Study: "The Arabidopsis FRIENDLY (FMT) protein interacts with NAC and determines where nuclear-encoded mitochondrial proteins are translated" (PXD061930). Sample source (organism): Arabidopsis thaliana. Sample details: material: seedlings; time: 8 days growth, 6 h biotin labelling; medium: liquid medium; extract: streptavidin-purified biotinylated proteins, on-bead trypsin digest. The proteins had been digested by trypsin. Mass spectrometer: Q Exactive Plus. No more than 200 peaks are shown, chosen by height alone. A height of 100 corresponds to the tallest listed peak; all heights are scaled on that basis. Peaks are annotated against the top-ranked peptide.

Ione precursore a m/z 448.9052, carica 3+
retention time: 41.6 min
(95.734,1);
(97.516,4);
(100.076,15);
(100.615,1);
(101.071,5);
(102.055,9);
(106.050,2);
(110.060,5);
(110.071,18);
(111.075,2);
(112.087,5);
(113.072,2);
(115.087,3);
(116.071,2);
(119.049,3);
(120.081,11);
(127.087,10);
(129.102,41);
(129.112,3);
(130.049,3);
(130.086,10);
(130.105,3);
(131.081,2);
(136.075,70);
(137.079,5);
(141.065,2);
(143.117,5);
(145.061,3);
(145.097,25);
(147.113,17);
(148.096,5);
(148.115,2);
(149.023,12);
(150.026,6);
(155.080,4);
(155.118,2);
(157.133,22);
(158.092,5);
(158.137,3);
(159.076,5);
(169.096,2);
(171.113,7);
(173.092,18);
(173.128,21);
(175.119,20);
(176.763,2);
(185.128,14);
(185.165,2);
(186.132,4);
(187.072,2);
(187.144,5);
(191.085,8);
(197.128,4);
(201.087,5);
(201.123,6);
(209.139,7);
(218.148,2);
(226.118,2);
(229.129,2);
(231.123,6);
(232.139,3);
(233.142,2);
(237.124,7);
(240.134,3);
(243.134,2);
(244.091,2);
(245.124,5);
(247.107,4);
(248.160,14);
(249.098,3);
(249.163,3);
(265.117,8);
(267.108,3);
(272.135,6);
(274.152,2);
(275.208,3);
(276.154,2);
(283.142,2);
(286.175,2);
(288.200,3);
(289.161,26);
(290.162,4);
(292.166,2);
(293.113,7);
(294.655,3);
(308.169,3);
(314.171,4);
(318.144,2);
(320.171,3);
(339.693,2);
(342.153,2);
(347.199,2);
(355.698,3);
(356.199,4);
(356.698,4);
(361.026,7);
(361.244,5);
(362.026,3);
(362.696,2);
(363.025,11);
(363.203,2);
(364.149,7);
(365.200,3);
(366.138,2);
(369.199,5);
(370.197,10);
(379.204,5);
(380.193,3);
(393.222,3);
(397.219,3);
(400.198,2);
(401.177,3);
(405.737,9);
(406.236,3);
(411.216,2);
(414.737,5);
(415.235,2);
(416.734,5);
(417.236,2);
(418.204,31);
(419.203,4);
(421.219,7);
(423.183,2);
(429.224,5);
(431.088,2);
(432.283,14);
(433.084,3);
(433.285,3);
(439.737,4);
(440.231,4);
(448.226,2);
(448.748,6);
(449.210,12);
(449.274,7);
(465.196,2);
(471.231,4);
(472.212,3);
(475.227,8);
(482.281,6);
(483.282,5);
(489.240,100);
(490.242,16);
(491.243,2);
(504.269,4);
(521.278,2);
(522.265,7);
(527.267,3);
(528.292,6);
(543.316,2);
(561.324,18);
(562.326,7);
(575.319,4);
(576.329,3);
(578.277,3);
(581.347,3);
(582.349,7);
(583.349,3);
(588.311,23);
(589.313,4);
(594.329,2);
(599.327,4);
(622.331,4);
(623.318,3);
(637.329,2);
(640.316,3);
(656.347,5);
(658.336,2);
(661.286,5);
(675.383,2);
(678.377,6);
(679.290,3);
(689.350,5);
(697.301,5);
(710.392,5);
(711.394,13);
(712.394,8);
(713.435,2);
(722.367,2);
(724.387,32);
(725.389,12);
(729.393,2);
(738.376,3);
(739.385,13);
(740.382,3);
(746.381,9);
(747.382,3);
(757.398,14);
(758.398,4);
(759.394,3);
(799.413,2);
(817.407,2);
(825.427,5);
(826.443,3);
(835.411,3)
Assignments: 102.055 immonium E, 110.071 immonium H, 111.075 immonium H iso1, 112.087 immonium R-NH3, 129.112 immonium R, 136.075 immonium Y, 137.079 immonium Y iso1, 158.092 y1-NH3, 175.119 y1, 245.124 y4^2+, 272.135 y2-NH3, 274.152 b2-H2O, 289.161 y2, 290.162 y2 iso1, 292.166 b2, 294.655 y5^2+, 308.169 internal HVA, 370.197 b7-H2O^2+, 379.204 b7^2+, 400.198 y3-H2O, 401.177 y3-NH3, 411.216 b3-H2O, 418.204 y3, 419.203 y3 iso1, 429.224 b3, 471.231 y4-H2O, 472.212 y4-NH3, 489.240 y4, 490.242 y4 iso1, 491.243 y4 iso2, 528.292 b4, 588.311 y5, 589.313 y5 iso1, 599.327 b5, 656.347 b6, 689.350 y6, 739.385 b7-H2O, 740.382 b7-H2O iso1, 746.381 y7, 747.382 y7 iso1, 757.398 b7, 758.398 b7 iso1, 799.413 y8-H2O, 817.407 y8
Suggested sequence: YKHVAGTVAENR - 98%
Molecular formula: C58H93N19O18 | Intensity explained: 37% | Measured neutral mass: 1343.694 Da
Likely also present: ALEVIHGR (2+), giving 185.128 b2, 232.139 y2, 314.171 b3, 369.199 y3, 482.281 y4, 581.347 y5, 710.392 y6